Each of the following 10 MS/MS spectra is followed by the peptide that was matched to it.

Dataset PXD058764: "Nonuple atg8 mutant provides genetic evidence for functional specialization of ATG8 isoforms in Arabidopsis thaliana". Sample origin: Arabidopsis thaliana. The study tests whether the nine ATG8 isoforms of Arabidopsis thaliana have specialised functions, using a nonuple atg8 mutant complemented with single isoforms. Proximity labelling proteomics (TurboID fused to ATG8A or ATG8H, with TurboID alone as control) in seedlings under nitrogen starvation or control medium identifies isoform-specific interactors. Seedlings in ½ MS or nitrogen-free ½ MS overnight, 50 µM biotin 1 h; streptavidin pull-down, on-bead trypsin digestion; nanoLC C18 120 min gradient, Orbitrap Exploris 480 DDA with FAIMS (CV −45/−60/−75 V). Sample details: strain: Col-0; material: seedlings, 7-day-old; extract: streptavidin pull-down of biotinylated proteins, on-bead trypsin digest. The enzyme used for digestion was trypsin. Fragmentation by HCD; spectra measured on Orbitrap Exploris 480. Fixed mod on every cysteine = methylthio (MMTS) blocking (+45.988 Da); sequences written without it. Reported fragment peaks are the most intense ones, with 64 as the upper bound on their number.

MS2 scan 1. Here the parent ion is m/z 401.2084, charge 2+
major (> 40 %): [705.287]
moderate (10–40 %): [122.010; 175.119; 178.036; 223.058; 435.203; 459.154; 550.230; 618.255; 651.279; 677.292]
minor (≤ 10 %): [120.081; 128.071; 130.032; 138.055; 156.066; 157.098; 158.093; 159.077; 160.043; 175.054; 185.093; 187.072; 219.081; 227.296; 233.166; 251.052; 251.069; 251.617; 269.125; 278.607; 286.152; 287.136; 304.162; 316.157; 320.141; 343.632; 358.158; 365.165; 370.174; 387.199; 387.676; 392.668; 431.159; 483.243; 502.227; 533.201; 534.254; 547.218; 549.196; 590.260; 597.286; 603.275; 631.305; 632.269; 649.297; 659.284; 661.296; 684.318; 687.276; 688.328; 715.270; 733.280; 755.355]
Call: IGPETER (90%)
Formula: C33H56N10O13
Neutral mass: 800.402 Da
Stretches of unproven order: E4-T5
Annotated peaks:
175.119,y1
304.162,y2
688.328,y6
316.157,y5^2
287.136,y2-NH3
631.305,y5
534.254,y4
286.152,y2-H2O
387.199,y3-H2O
158.093,y1-NH3

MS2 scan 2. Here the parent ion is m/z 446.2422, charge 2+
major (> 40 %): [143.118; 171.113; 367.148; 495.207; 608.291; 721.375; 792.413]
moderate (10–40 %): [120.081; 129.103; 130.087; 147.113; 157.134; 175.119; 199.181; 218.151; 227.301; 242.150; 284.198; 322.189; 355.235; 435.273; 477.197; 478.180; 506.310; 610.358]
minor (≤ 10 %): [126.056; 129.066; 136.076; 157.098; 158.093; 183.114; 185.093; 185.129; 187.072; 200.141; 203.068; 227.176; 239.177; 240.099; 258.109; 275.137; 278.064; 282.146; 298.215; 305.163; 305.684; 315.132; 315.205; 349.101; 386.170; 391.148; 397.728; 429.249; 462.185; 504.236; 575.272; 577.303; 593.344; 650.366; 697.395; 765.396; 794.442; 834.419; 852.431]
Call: VALIQCAK (99%)
Formula: C38H70N10O10S2
Neutral mass: 890.470 Da
Stretches of unproven order: none
Annotated peaks:
143.118,a2
721.375,y6
171.113,b2
792.413,y7
495.207,y4
608.291,y5
367.148,y3
478.180,y4-NH3
199.181,LI-CO internal
147.113,y1
129.103,y1-H2O
477.197,y4-H2O
218.151,y2
355.235,LIQ internal
130.087,y1-NH3
242.150,IQ internal
157.134,AL-CO internal
284.198,b3
391.148,IQC internal
185.129,AL internal
462.185,IQCA internal
227.176,LI internal
278.064,QC internal
349.101,QCA internal
200.141,y2-H2O
298.215,ALI internal
504.236,LIQC internal

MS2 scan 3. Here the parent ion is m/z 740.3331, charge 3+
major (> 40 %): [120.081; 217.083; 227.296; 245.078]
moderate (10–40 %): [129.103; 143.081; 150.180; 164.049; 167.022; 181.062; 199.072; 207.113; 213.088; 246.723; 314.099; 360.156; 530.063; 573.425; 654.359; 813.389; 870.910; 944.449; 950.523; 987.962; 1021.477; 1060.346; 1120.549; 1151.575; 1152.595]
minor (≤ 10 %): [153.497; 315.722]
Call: DESFDETMISDLRQEFEK (90%)
Formula: C94H143N23O37S
Neutral mass: 2217.977 Da
Stretches of unproven order: D1-E2, E6-I9, S10-K18
Annotated peaks:
217.083,a2
120.081,Imm-F
245.078,b2
870.910,y14^2
987.962,y16^2
1151.575,y9
813.389,y13^2
129.103,y1-H2O
944.449,y15^2
314.099,b3-H2O

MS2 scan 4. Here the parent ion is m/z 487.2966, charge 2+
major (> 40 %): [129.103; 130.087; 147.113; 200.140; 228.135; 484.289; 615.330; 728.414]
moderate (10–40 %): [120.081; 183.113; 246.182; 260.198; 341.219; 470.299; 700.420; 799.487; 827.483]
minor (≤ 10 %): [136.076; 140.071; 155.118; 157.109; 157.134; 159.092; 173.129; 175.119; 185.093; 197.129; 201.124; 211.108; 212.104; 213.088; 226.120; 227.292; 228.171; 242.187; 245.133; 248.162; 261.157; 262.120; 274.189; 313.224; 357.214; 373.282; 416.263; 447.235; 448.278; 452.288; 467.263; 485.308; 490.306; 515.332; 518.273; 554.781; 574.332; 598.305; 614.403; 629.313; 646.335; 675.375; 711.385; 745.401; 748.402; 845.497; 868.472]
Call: RVIDMLVK (95%)
Formula: C43H80N12O11S
Neutral mass: 972.579 Da
Stretches of unproven order: R1-D4
Annotated peaks:
728.414,b6
615.330,b5
147.113,y1
484.289,b4
129.103,y1-H2O
130.087,y1-NH3
799.487,a7
700.420,a6
827.483,b7
246.182,y2
490.306,y4
711.385,b6-NH3
228.171,y2-H2O
467.263,b4-NH3
598.305,b5-NH3
245.133,ML internal

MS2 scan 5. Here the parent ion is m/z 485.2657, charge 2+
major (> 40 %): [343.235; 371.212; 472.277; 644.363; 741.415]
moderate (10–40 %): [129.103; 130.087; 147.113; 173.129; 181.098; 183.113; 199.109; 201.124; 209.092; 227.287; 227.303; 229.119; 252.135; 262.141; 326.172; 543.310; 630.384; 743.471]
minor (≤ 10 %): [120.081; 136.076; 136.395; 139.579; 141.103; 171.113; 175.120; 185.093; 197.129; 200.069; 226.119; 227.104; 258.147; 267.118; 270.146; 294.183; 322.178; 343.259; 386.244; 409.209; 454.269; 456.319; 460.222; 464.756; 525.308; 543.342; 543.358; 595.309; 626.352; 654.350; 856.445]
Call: IDPTAPLDK (99%)
Formula: C43H72N10O15
Neutral mass: 968.517 Da
Stretches of unproven order: none
Annotated peaks:
371.212,y7^2
472.277,y4
741.415,y7
644.363,y6
201.124,a2
147.113,y1
543.310,y5
181.098,PT-H2O internal
229.119,b2
129.103,y1-H2O
262.141,y2
130.087,y1-NH3
199.109,PT internal
326.172,b3
252.135,PTA-H2O internal
856.445,y8
595.309,b6
171.113,PT-CO internal
270.146,PTA internal
409.209,b4-H2O
454.269,y4-H2O
525.308,y5-H2O
626.352,y6-H2O

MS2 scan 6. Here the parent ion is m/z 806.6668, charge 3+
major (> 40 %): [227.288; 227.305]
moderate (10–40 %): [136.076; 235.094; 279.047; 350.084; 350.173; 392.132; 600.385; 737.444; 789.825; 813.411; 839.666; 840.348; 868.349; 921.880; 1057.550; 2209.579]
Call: LCEALYTSCEDDMDHLQALR (90%)
Formula: C98H156N26O35S5
Neutral mass: 2416.979 Da
Stretches of unproven order: L1-E3, A4-L5, Y6-T7, S8-D14, L16-R20
Annotated peaks:
350.084,CEA internal
136.076,Imm-Y
737.444,y6
392.132,b3
789.825,y13^2
600.385,y5
235.094,a2
921.880,y15^2

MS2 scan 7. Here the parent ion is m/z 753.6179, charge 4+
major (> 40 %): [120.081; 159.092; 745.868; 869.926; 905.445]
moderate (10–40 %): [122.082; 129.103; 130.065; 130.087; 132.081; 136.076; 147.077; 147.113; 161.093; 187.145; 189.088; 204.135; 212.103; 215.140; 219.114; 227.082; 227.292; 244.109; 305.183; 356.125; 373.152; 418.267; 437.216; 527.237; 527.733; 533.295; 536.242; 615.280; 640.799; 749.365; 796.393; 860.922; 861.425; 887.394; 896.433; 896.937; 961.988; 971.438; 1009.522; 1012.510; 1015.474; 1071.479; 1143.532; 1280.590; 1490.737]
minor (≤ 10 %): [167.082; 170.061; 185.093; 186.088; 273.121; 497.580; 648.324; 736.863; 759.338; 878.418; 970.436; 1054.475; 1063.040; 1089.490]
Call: WGELESGQTTIAFTPLHQHETDDLTGK (99%)
Formula: C132H199N35O46
Neutral mass: 3010.442 Da
Stretches of unproven order: W1-G2, L4-E5, S6-G7, P15-L16
Annotated peaks:
745.868,y13^2
905.445,y16^2
159.092,Imm-W
869.926,y15^2
120.081,Imm-F
961.988,y17^2
796.393,y14^2
129.103,y1-H2O
1015.474,y9
305.183,y3
373.152,b3
640.799,y11^2
861.425,y15-H2O^2+i
204.135,y2
1490.737,y13
1071.479,b10-H2O
860.922,y15-H2O^2
418.267,y4
1012.510,y18^2
147.113,y1
896.937,y16-NH3^2
615.280,b5
887.394,b8
1280.590,y11
244.109,b2
533.295,y5
896.433,y16-H2O^2
187.145,TI-CO internal
749.365,y7
1143.532,y10
215.140,TI internal
130.087,y1-NH3
219.114,AF internal
1063.040,y19^2
273.121,SGQ internal
878.418,y8
970.436,b9-H2O
1089.490,b10
186.088,GQ internal
648.324,y6
736.863,y13-H2O^2
759.338,b7
497.580,y13^3

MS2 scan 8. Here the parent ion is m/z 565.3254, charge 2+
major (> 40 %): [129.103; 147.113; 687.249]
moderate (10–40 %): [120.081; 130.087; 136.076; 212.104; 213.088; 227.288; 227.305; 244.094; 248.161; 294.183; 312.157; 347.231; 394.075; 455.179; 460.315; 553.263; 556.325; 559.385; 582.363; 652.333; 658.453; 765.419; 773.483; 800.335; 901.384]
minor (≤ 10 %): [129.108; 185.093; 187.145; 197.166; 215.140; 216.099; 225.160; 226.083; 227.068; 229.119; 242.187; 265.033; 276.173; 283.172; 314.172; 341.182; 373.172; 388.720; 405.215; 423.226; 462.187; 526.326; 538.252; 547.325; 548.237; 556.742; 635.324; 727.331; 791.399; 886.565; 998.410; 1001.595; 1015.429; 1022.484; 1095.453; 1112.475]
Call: QDIDVVLVTK (99%)
Formula: C50H88N12O17
Neutral mass: 1128.636 Da
Stretches of unproven order: none
Annotated peaks:
129.103,y1-H2O
147.113,y1
248.161,y2
773.483,y7
130.087,y1-NH3
556.325,precursor-H2O^2
559.385,y5
652.333,b6-H2O
658.453,y6
244.094,b2
455.179,b4-NH3
347.231,y3
460.315,y4
553.263,b5-H2O
765.419,b7-H2O
227.068,b2-NH3
314.172,DVV internal
216.099,a2
886.565,y8
1001.595,y9
226.083,b2-H2O

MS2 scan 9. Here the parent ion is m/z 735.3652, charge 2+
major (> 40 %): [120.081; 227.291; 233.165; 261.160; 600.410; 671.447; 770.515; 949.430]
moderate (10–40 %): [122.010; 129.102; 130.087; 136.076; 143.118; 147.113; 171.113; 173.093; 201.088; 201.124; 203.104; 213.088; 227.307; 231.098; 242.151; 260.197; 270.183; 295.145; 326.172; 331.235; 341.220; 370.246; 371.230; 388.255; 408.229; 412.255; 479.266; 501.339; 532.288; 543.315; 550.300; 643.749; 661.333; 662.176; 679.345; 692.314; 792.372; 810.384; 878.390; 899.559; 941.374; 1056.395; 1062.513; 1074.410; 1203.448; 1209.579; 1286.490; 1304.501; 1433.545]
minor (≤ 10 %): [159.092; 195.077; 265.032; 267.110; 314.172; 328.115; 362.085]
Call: IFFIAWCPDIAK (90%)
Formula: C72H104N14O15S2
Neutral mass: 1468.716 Da
Stretches of unproven order: I1-F2, P8-D9, I10-A11
Annotated peaks:
233.165,a2
261.160,b2
120.081,Imm-F
949.430,y8
543.315,y5
878.390,y7
147.113,y1
692.314,y6
408.229,b3
201.124,y2-NH3
1062.513,y9
326.172,PDI internal
1209.579,y10
129.102,y1-H2O
130.087,y1-NH3
331.235,y3
479.266,FFIA internal
362.085,CPD internal
159.092,Imm-W

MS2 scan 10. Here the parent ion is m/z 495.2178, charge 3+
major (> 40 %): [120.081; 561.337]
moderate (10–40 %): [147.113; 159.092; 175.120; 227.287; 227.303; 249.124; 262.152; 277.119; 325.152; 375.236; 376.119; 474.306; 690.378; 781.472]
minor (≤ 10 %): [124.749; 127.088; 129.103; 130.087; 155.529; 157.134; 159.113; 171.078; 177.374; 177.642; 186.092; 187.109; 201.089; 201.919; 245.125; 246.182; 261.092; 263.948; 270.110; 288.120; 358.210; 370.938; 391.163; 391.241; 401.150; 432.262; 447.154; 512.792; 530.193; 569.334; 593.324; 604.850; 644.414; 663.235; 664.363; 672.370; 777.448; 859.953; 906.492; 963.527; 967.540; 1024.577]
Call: ESAMEDMESVLSR (99%)
Formula: C58H98N16O25S2
Neutral mass: 1482.632 Da
Stretches of unproven order: E1-A3, M4-D6
Annotated peaks:
561.337,y5
375.236,y3
690.378,y6
262.152,y2
474.306,y4
175.120,y1
376.119,MED internal
672.370,y6-H2O
663.235,b6
270.110,b3-H2O
358.210,y3-NH3
530.193,b5-H2O
288.120,b3
401.150,b4-H2O
447.154,AMED internal
245.125,y2-NH3